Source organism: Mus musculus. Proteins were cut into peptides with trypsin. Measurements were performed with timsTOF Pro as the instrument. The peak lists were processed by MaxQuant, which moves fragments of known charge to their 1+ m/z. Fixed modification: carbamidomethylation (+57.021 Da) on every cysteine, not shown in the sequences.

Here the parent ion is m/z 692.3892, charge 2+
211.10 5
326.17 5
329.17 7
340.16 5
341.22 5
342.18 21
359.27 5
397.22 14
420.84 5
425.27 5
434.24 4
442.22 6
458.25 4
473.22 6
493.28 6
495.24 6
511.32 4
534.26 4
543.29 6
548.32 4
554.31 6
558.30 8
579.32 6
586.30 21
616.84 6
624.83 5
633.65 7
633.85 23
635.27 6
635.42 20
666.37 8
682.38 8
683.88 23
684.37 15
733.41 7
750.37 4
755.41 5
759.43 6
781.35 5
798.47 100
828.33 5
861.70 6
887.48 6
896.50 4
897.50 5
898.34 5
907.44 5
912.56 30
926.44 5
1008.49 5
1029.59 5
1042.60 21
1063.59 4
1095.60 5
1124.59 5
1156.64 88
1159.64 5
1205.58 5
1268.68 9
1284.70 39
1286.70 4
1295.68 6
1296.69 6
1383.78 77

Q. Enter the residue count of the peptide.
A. 11 residues in total.

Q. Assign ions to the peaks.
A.
359.27 y3
635.42 y5
798.47 y6
1042.60 y8
1156.64 y9
1284.70 y10
342.18 b3
473.22 b4
586.30 b5
1124.59 b9
1008.49 b8-NH3
683.88 parent-NH3^2
1383.78 parent

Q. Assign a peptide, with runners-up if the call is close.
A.
1. VQNMLYYLVLK: very strong

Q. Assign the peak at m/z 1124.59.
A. Ion b9 is the peak at m/z 1124.59: the first 9 residues (VQNMLYYLV), charge 1+.

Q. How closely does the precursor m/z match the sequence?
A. Theory gives m/z 692.3889; the error is then +0.5 ppm.